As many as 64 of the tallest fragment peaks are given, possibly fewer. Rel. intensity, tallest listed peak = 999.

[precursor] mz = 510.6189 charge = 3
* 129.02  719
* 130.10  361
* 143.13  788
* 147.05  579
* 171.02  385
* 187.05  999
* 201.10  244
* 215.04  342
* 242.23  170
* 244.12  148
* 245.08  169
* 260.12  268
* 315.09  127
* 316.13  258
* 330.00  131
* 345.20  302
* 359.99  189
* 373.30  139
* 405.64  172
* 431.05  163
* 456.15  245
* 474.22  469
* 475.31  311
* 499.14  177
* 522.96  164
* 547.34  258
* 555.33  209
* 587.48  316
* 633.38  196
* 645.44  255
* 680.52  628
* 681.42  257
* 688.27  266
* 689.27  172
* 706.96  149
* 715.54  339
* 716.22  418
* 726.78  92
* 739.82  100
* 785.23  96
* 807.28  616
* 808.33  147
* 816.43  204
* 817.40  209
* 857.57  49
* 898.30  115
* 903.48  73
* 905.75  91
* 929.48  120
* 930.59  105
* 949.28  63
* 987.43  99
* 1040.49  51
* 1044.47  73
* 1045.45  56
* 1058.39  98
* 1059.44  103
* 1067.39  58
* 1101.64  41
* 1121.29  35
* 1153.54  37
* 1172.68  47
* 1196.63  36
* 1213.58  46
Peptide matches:
1. VAADEDLKLSDLLK (very high)
Elemental formula: C67H116N16O24
Calculated monoisotopic mass: 1528.8348 Da
Bond coverage: 10 of 13
Precursor neutral mass: 1528.835 Da
Residues whose order the peaks leave open: A3-D4, L9-D11
Ion assignments:
* 129.02  719 y1-H2O
* 130.10  361 unknown
* 143.13  788 a2
* 147.05  579 y1
* 171.02  385 b2
* 187.05  999 y3++
* 201.10  244 unknown
* 215.04  342 unknown
* 242.23  170 b3 or y2-H2O
* 244.12  148 unknown
* 245.08  169 unknown
* 260.12  268 y2
* 315.09  127 unknown
* 316.13  258 unknown
* 330.00  131 unknown
* 345.20  302 unknown
* 359.99  189 unknown
* 373.30  139 y3
* 405.64  172 unknown
* 431.05  163 unknown
* 456.15  245 unknown
* 474.22  469 unknown
* 475.31  311 unknown
* 499.14  177 unknown
* 522.96  164 y9++
* 547.34  258 unknown
* 555.33  209 unknown
* 587.48  316 y10++
* 633.38  196 unknown
* 645.44  255 unknown
* 680.52  628 y12++
* 681.42  257 unknown
* 688.27  266 y6
* 689.27  172 unknown
* 706.96  149 y13-H2O++
* 715.54  339 unknown
* 716.22  418 y13++
* 726.78  92 unknown
* 739.82  100 unknown
* 785.23  96 unknown
* 807.28  616 unknown
* 808.33  147 unknown
* 816.43  204 y7
* 817.40  209 unknown
* 857.57  49 unknown
* 898.30  115 unknown
* 903.48  73 unknown
* 905.75  91 unknown
* 929.48  120 y8
* 930.59  105 unknown
* 949.28  63 unknown
* 987.43  99 unknown
* 1040.49  51 unknown
* 1044.47  73 y9
* 1045.45  56 y9 iso1
* 1058.39  98 unknown
* 1059.44  103 unknown
* 1067.39  58 unknown
* 1101.64  41 unknown
* 1121.29  35 unknown
* 1153.54  37 unknown
* 1172.68  47 unknown
* 1196.63  36 unknown
* 1213.58  46 unknown

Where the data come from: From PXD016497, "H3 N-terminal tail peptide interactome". Taxonomy: Xenopus laevis. Conditions of this sample: material: egg extract; extract: biotinylated H3.3 N-terminal tail peptide pull-down, streptavidin beads. Protein digestion was performed with trypsin. Instrument: Orbitrap Fusion; fragmentation: HCD. The fragment scans are low resolution (about ±0.5 m/z).